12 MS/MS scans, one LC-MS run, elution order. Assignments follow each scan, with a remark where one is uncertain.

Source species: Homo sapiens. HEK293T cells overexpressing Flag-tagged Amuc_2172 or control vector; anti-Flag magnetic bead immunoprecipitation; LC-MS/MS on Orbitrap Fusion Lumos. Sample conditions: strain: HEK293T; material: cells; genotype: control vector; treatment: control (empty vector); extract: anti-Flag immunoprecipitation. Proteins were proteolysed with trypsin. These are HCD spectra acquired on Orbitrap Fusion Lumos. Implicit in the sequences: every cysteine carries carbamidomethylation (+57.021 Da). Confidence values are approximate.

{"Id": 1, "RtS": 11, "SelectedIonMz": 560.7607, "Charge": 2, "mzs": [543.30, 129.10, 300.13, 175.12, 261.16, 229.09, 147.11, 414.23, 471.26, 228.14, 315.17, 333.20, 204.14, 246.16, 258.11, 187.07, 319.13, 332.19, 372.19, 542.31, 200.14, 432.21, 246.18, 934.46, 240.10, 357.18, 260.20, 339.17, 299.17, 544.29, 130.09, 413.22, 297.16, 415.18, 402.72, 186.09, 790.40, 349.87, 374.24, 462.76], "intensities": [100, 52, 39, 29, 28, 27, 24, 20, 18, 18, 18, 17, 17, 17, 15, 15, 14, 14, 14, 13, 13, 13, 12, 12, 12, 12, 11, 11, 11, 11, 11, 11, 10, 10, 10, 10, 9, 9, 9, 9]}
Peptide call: GEGSDSKESPK
Match confidence: 0.90
Formula: C44H73N13O21 | Protein match: La-related protein 1 (LARP1, Q6PKG0) | Protein's organism: Homo sapiens
Labelled peaks: 129.10 (y1-H2O) | 130.09 (y1-NH3) | 147.11 (y1) | 187.07 (b2) | 790.40 (y7) | 934.46 (y9)

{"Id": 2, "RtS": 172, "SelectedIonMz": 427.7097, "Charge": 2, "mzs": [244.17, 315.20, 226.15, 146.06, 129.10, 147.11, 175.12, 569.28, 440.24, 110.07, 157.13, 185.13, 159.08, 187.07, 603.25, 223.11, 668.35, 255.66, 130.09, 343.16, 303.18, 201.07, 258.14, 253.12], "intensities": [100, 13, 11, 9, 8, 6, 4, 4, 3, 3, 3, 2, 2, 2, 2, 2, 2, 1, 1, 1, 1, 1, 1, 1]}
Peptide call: DAVEHQR
Match confidence: 0.90
Formula: C34H55N13O13 | Protein match: Kinectin (KTN1, Q86UP2) | Protein's organism: Homo sapiens
Labelled peaks: 110.07 (imm. H) | 159.08 (a2) | 175.12 (y1) | 187.07 (b2) | 258.14 (a3) | 303.18 (y2) | 440.24 (y3) | 569.28 (y4) | 668.35 (y5)

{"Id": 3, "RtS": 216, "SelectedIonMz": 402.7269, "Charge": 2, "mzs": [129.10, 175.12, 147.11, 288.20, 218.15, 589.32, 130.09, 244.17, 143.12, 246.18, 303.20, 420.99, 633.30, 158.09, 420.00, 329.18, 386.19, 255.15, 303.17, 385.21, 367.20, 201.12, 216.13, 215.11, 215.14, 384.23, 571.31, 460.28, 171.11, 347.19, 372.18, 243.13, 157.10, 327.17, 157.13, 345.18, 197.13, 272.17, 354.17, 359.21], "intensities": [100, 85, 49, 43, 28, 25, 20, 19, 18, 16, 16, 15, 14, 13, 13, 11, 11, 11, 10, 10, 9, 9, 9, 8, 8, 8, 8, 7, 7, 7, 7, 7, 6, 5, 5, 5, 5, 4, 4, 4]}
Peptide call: SKEIEAK
Match confidence: 0.98
Formula: C34H61N9O13
Labelled peaks: 129.10 (y1-H2O) | 130.09 (y1-NH3) | 147.11 (y1) | 201.12 (y2-NH3) | 216.13 (b2) | 218.15 (y2) | 327.17 (b3-H2O) | 329.18 (y3-H2O) | 345.18 (b3) | 347.19 (y3) | 359.21 (y6^2) | 372.18 (internal EIE) | 460.28 (y4) | 571.31 (y5-H2O) | 589.32 (y5)

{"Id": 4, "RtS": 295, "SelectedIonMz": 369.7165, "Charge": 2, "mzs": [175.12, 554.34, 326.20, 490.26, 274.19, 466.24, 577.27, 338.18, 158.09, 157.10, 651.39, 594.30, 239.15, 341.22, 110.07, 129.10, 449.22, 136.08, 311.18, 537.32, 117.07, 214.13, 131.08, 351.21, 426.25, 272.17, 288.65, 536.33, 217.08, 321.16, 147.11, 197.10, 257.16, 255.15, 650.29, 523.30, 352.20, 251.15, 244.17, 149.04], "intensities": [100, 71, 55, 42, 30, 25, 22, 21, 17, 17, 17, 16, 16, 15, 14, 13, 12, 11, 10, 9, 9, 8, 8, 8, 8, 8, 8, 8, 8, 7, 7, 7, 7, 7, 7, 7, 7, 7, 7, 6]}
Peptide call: SPGRPPK
Match confidence: 0.99
Formula: C32H55N11O9 | Protein match: Delta(14)-sterol reductase LBR (LBR, Q14739) | Protein's organism: Homo sapiens
Labelled peaks: 129.10 (y1-H2O) | 147.11 (y1) | 157.10 (a2) | 244.17 (y2) | 311.18 (internal PGR) | 326.20 (y6^2) | 341.22 (y3) | 351.21 (internal RPP) | 537.32 (y5-NH3) | 554.34 (y5) | 651.39 (y6)

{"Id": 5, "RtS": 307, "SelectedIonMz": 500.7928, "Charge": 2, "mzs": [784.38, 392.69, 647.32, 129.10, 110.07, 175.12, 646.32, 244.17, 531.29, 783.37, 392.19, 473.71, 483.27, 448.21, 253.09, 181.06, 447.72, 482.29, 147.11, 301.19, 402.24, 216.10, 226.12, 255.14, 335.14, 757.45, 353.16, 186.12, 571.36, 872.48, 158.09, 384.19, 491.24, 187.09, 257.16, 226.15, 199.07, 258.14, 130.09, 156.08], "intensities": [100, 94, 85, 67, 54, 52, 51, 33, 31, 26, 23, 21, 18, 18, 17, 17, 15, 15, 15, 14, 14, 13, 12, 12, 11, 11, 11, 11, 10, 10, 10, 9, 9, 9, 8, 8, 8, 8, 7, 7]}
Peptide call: KDSVAAGKPK
Match confidence: 0.90
Formula: C43H77N13O14 | Protein match: Microtubule-associated protein 1B (MAP1B, P46821) | Protein's organism: Homo sapiens
Labelled peaks: 129.10 (y1-H2O) | 130.09 (y1-NH3) | 147.11 (y1) | 226.12 (b2-H2O) | 226.15 (y2-H2O) | 244.17 (y2) | 571.36 (y6) | 757.45 (y8) | 872.48 (y9)
Probable second peptide in the scan: SQHDEQVR, charge 2, m/z 499.74; its peaks: 175.12 (y1) | 216.10 (b2) | 353.16 (b3) | 402.24 (y3) | 531.29 (y4) | 646.32 (y5) | 783.37 (y6)

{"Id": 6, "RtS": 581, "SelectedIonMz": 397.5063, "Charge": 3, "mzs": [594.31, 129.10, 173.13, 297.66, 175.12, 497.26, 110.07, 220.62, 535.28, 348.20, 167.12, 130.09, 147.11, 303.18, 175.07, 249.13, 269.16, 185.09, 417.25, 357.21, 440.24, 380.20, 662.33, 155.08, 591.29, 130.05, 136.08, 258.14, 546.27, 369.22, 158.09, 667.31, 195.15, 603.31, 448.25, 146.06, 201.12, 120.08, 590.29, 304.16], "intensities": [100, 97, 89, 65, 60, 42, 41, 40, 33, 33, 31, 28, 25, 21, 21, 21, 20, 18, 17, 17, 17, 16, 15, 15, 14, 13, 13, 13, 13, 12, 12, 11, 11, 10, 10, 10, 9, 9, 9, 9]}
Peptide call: DSGSDGHSVSSR
Match confidence: 0.90
Formula: C44H71N17O22 | Protein match: FK506-binding protein 15 (FKBP15, Q5T1M5) | Protein's organism: Homo sapiens
Labelled peaks: 110.07 (imm. H) | 158.09 (y1-NH3) | 175.07 (a2) | 175.12 (y1) | 448.25 (y4) | 535.28 (y5)

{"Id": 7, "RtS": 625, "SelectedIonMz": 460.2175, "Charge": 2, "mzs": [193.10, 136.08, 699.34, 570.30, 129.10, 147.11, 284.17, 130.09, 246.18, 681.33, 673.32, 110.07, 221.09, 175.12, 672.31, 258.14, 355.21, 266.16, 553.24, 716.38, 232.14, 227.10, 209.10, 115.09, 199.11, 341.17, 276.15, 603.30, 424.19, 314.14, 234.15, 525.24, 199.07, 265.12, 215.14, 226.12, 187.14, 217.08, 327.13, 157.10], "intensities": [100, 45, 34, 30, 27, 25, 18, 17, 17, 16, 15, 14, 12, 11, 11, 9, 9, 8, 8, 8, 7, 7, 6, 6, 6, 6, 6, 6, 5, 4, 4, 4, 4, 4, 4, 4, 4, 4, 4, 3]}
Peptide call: GYESQAHK
Match confidence: 0.98
Formula: C39H58N12O14 | Protein match: Dolichyl pyrophosphate Man9GlcNAc2 alpha-1,3-glucosyltransferase (ALG6, Q9Y672) | Protein's organism: Homo sapiens
Labelled peaks: 110.07 (imm. H) | 129.10 (y1-H2O) | 130.09 (y1-NH3) | 136.08 (imm. Y) | 147.11 (y1) | 193.10 (a2) | 199.07 (internal ES-H2O) | 209.10 (internal AH) | 217.08 (internal ES) | 221.09 (b2) | 266.16 (y2-H2O) | 284.17 (y2) | 341.17 (y6-H2O^2) | 355.21 (y3) | 424.19 (internal SQAH) | 570.30 (y5) | 681.33 (y6-H2O) | 699.34 (y6)

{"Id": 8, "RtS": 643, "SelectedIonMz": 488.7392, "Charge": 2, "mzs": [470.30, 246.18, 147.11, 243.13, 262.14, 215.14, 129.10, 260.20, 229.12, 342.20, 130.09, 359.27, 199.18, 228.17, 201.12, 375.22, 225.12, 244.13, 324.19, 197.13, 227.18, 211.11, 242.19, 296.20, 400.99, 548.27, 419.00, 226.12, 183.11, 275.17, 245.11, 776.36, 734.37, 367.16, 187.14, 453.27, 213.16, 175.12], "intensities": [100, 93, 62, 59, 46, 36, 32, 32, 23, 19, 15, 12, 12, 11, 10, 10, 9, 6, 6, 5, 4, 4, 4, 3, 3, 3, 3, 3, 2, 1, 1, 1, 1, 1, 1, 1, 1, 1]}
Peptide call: QNSVADTNK
Match confidence: 0.75
Labelled peaks: 129.10 (y1-H2O) | 130.09 (y1-NH3) | 147.11 (y1) | 244.13 (y2-NH3) | 548.27 (y5) | 734.37 (y7)

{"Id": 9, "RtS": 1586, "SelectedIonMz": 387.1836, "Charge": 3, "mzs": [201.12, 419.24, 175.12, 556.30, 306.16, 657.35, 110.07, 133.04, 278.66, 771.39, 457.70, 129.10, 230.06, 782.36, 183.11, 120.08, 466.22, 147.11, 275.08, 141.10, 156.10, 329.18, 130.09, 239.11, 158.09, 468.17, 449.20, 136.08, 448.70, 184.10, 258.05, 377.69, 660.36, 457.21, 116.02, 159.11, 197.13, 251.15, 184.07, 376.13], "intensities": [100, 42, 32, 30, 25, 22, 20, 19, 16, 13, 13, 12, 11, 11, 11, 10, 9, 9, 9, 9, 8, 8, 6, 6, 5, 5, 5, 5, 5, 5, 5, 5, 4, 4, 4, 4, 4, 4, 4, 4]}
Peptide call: DLCNTHLMR
Match confidence: 0.99
Formula: C46H78N16O15S2 | Protein match: DNA-dependent protein kinase catalytic subunit (PRKDC, P78527) | Protein's organism: Homo sapiens
Labelled peaks: 110.07 (imm. H) | 133.04 (imm. C(cam)) | 158.09 (y1-NH3) | 175.12 (y1) | 201.12 (a2) | 239.11 (internal TH) | 251.15 (internal HL) | 275.08 (internal CN) | 278.66 (y4^2) | 306.16 (y2) | 329.18 (y5^2) | 376.13 (internal CNT) | 377.69 (y6-NH3^2) | 419.24 (y3) | 457.21 (y7-H2O^2) | 457.70 (y7-NH3^2) | 466.22 (y7^2) | 556.30 (y4) | 657.35 (y5) | 771.39 (y6)

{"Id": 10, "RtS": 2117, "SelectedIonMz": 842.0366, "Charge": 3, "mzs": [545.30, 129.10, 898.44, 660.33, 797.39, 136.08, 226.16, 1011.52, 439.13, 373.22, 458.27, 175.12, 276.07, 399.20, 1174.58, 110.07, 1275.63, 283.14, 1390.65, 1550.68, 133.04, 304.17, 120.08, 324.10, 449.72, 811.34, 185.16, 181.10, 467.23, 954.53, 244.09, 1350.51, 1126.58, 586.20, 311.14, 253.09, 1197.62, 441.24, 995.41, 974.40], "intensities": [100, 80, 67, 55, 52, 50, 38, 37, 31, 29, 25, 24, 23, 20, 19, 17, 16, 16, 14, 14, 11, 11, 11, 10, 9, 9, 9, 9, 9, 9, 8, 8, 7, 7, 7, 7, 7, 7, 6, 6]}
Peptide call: PKFYCDYCDTYLTHDSPSVR
Match confidence: 0.99
Formula: C111H158N28O36S2 | Protein match: U1 small nuclear ribonucleoprotein C (SNRPC, P09234) | Protein's organism: Homo sapiens
Labelled peaks: 110.07 (imm. H) | 120.08 (imm. F) | 133.04 (imm. C(cam)) | 136.08 (imm. Y) | 175.12 (y1) | 226.16 (b2) | 253.09 (internal HD) | 276.07 (internal CD) | 283.14 (internal FY-CO) | 311.14 (internal FY) | 324.10 (internal YC) | 373.22 (b3) | 399.20 (y7^2) | 439.13 (internal YCD) | 441.24 (y4-NH3) | 449.72 (y8^2) | 458.27 (y4) | 545.30 (y5) | 586.20 (internal FYCD) | 660.33 (y6) | 797.39 (y7) | 811.34 (b6) | 898.44 (y8) | 974.40 (b7) | 1011.52 (y9) | 1174.58 (y10) | 1275.63 (y11) | 1350.51 (b10) | 1390.65 (y12) | 1550.68 (y13)

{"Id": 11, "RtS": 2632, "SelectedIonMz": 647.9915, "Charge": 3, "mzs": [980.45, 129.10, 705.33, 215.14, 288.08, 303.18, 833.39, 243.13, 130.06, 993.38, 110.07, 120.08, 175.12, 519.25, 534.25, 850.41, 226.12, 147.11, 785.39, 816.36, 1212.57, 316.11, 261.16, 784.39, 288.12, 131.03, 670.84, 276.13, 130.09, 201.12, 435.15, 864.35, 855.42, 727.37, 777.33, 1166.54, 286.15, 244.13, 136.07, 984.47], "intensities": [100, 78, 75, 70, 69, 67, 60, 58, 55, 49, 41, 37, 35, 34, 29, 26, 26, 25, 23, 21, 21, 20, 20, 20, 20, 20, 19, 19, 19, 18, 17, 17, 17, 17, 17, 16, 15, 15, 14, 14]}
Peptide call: LEMDLKDLEAHIDSANK
Match confidence: 0.99
Formula: C82H136N22O30S | Protein match: Myosin-9 (MYH9, P35579) | Protein's organism: Homo sapiens
Labelled peaks: 110.07 (imm. H) | 129.10 (y1-H2O) | 130.09 (y1-NH3) | 147.11 (y1) | 215.14 (a2) | 243.13 (b2) | 244.13 (y2-NH3) | 261.16 (y2) | 534.25 (y5) | 670.84 (y12^2) | 727.37 (y13^2) | 784.39 (y7) | 850.41 (y15^2) | 855.42 (y8) | 984.47 (y9) | 1212.57 (y11)

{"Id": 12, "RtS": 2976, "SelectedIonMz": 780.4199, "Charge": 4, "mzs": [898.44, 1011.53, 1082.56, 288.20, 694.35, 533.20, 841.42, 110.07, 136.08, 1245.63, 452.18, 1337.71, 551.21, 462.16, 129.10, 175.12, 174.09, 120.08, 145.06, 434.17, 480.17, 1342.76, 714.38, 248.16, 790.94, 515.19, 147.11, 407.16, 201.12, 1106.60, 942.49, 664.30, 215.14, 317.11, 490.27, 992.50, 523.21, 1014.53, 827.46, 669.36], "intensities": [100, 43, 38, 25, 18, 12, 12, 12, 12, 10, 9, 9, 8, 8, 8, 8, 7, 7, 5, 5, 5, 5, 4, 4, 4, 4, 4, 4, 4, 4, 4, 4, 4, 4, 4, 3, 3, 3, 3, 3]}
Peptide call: NSPLVSRLTLYDIAHTPGVAADLSHIETK
Match confidence: 0.60
Labelled peaks: 110.07 (imm. H) | 129.10 (y1-H2O) | 136.08 (imm. Y) | 147.11 (y1) | 174.09 (a2) | 248.16 (y2) | 669.36 (y13^2) | 714.38 (y6) | 827.46 (y7) | 942.49 (y8) | 1337.71 (y13)